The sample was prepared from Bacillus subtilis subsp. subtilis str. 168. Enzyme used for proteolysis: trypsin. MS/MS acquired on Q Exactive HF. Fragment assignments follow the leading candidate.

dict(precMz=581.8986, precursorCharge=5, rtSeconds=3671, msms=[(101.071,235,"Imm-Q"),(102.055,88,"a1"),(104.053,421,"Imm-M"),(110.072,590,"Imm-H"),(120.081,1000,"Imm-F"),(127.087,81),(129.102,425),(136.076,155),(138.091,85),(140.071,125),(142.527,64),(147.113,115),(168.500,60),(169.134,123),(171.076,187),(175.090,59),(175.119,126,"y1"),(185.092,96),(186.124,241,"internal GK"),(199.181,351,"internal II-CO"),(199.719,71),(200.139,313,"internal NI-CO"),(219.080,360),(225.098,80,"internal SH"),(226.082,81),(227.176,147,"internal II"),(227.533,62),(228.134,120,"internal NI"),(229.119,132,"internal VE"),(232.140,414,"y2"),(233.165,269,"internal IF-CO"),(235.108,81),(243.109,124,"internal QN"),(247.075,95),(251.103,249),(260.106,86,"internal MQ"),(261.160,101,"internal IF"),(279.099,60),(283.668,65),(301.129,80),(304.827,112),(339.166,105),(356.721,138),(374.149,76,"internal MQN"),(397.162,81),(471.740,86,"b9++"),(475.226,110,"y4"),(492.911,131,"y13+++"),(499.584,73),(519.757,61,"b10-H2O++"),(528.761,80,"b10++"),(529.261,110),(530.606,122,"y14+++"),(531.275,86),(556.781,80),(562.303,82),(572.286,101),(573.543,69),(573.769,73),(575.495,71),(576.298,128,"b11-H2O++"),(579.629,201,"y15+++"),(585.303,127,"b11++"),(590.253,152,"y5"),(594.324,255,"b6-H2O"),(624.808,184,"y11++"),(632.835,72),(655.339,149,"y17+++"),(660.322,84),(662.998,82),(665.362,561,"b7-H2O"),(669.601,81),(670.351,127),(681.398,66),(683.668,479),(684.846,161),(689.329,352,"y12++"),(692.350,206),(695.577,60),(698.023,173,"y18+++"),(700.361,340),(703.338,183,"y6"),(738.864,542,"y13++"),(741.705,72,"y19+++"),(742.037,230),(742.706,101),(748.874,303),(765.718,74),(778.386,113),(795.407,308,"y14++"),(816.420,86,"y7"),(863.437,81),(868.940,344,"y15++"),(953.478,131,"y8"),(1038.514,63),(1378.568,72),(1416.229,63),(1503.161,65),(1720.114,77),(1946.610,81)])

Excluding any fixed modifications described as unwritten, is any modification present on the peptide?
No modifications to list.

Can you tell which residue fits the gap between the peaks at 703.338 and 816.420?
Here the gap is 113.082, a match for leucine or isoleucine (L/I) with its residue mass of 113.084.

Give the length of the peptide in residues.
It has 26 residues.

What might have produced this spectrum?
ETGKPVAMQNIFIVEASHHIIDQDGR, probability 99%

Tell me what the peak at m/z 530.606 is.
m/z 530.606: y14+++, the last 14 residues (IVEASHHIIDQDGR), charge 3+.

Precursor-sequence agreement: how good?
Error in ppm: +0.5 (calculated m/z 581.8983).

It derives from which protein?
Putative lipoprotein YerB (yerB, O34968), residues 240 to 265.